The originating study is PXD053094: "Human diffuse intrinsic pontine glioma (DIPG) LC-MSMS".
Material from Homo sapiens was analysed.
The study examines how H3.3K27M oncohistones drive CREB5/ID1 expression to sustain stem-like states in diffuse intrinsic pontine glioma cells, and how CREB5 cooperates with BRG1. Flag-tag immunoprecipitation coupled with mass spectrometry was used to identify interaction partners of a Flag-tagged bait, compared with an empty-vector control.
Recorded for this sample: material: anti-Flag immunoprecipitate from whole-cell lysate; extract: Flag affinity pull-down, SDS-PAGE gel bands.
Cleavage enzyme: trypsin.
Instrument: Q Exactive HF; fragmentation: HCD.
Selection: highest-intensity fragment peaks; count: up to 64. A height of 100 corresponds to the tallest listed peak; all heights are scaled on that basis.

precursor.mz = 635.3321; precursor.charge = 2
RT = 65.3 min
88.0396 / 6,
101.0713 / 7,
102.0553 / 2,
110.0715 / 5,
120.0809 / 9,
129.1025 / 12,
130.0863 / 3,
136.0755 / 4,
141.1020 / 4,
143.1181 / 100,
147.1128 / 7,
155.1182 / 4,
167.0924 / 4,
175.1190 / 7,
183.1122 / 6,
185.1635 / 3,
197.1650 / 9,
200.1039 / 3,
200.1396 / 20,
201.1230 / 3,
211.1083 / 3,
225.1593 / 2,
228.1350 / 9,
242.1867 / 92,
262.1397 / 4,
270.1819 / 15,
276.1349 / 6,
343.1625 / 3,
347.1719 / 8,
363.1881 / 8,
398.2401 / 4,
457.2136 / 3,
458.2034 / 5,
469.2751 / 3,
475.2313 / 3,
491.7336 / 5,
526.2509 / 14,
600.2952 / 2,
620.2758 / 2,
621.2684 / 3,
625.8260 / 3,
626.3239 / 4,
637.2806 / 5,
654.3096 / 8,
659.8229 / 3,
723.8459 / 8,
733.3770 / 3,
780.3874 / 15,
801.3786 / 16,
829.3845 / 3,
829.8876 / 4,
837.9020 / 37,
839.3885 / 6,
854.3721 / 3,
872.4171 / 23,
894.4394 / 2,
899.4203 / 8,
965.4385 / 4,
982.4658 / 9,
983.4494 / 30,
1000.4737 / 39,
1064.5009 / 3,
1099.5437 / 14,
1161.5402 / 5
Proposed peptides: {"(cam)-LVQAFQYTDK": 0.75}
Peak annotations: {"y1": 147.1128, "y2": 262.1397, "y3": 363.1881, "y4": 526.2509, "y5": 654.3096, "y6": 801.3786, "y7": 872.4171, "y8": 1000.4737, "y9": 1099.5437, "b2": 270.1819, "b3": 398.2401, "b4": 469.2751, "y1-H2O": 129.1025, "y1-NH3": 130.0863, "y5-NH3": 637.2806, "y8-H2O": 982.4658, "y8-NH3": 983.4494, "y8-H2O(2+)": 491.7336, "a1": 143.1181, "a2": 242.1867, "prec-H2O(2+)": 626.3239, "int(QA)": 200.1039, "int(VQ-CO)": 200.1396, "int(VQ)": 228.1350, "int(FQ)": 276.1349, "int(QAF)": 347.1719, "int(QAFQ)": 475.2313, "imm. D": 88.0396, "imm. Q": 101.0713, "imm. F": 120.0809, "imm. Y": 136.0755}